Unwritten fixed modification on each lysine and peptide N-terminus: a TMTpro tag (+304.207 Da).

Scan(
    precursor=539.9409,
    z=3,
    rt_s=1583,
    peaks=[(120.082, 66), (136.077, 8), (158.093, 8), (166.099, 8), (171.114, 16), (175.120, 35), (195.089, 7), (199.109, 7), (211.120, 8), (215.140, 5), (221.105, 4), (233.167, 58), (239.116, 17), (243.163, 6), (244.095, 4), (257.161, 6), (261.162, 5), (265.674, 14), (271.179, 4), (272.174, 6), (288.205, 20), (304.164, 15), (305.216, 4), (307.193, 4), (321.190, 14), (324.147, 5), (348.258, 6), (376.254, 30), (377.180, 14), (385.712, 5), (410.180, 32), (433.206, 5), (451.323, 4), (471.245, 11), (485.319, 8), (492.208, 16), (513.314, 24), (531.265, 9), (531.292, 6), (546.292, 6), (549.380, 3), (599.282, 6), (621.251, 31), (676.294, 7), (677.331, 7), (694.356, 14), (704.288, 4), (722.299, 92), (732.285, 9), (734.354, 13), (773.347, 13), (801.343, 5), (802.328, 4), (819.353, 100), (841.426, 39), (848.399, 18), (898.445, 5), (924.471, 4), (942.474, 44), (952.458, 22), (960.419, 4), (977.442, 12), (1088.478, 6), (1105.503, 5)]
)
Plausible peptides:
- AHQENGMLEER - 99%
PTMs: only the fixed ones
Precursor mass error: +6.6 ppm
Intensity explained: 24%
Bonds covered: 10 of 10
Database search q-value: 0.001
Protein match: Serine/threonine-protein kinase PAK 4 (Pak4, Q8BTW9)
Neutral mass: 1616.801 Da
Order taken from the database: none
Fragment ions: 158.09 -> y1-NH3, 175.12 -> y1, 257.16 -> b2^2, 304.16 -> y2, 305.22 -> whole tag, 321.19 -> b3^2, 348.26 -> a1, 376.25 -> b1, 385.71 -> b4^2, 433.21 -> y3, 471.25 -> b6^2, 485.32 -> a2, 513.31 -> b2, 546.29 -> y4, 677.33 -> y5, 734.35 -> y6, 848.40 -> y7, 960.42 -> y8-NH3, 977.44 -> y8, 1088.48 -> y9-NH3, 1105.50 -> y9

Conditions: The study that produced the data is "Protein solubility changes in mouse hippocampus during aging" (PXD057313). Sample from Mus musculus. Sample conditions: run type: fraction series; material: hippocampus; fraction: 14. The protease used was trypsin. The spectra come from Orbitrap Exploris 480, and fragmentation was by HCD.